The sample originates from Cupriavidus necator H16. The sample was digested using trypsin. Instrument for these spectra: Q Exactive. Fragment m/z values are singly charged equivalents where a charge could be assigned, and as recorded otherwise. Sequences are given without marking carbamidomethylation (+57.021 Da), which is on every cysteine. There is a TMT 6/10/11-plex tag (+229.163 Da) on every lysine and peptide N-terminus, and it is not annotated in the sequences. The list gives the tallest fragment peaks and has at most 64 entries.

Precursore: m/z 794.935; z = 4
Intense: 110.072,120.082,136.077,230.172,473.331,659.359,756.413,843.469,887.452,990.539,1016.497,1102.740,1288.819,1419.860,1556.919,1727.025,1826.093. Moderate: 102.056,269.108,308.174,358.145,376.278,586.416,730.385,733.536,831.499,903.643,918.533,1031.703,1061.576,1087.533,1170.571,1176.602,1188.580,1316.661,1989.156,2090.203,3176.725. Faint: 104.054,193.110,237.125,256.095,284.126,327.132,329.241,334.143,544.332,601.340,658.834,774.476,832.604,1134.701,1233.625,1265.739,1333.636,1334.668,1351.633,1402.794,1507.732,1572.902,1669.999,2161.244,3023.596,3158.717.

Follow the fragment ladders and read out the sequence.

Precursor: m/z 794.935; charge: 4+; neutral mass: 3175.711 Da.

Take water plus a proton (19.018) as the start and read the y series from the C-terminus:
y1 376.278: +357.260 = K(+229.16)
y2 733.536: +357.258 = K(+229.16)
y3 832.604: +99.068 = V
y4 903.643: +71.039 = A
y5 1031.703: +128.060 = Q
y6 1102.740: +71.037 = A
y7 1288.819: +186.079 = W
y8 1419.860: +131.041 = M
y9 1556.919: +137.059 = H
y10 1669.999: +113.080 = L/I
y11 1727.025: +57.026 = G
y12 1826.093: +99.068 = V
y13 1989.156: +163.063 = Y
y14 2090.203: +101.047 = T
y15 2161.244: +71.041 = A
Spacing between the final y ion and MH+: 1015.47 = an unresolved gap

b series, N-terminal end first, starting from the mass of a proton (1.007):
b1 329.241: +328.234 = V with the terminal +229.16
b3 544.332: +215.091 = maybe N + T, or Q + S; order not shown
b4 659.359: +115.027 = D
b5 756.413: +97.054 = P
b6 887.452: +131.039 = M
b7 1016.497: +129.045 = E
b8 1087.533: +71.036 = A
b9 1188.580: +101.047 = T
b 1507.732: +319.152 = maybe R + Y; order not shown

Combined: V<215.091>DPMEATYVGLHMWAQAVKK. These steps give only the mass of each gap. Any L could be I.

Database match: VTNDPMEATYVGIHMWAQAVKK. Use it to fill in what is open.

215.091 = TN (calculated 215.091)
The whole peptide comes to 3175.713 Da, against 3175.711 measured.

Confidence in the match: 0.99
Interpreted peaks:
102.056	E immonium
104.054	M immonium
110.072	H immonium
136.077	Y immonium
230.172	cleaved tag
269.108	HM internal
308.174	GIH internal
327.132	NDP internal
329.241	b1
358.145	PME internal
376.278	y1
544.332	b3
659.359	b4
733.536	y2
756.413	b5
832.604	y3
887.452	b6
903.643	y4
1016.497	b7
1031.703	y5
1087.533	b8
1102.740	y6
1170.571	b9-18
1188.580	b9
1288.819	y7
1333.636	b10-18
1419.860	y8
1507.732	b12
1556.919	y9
1669.999	y10
1727.025	y11
1826.093	y12
1989.156	y13
2090.203	y14
2161.244	y15
3176.725	p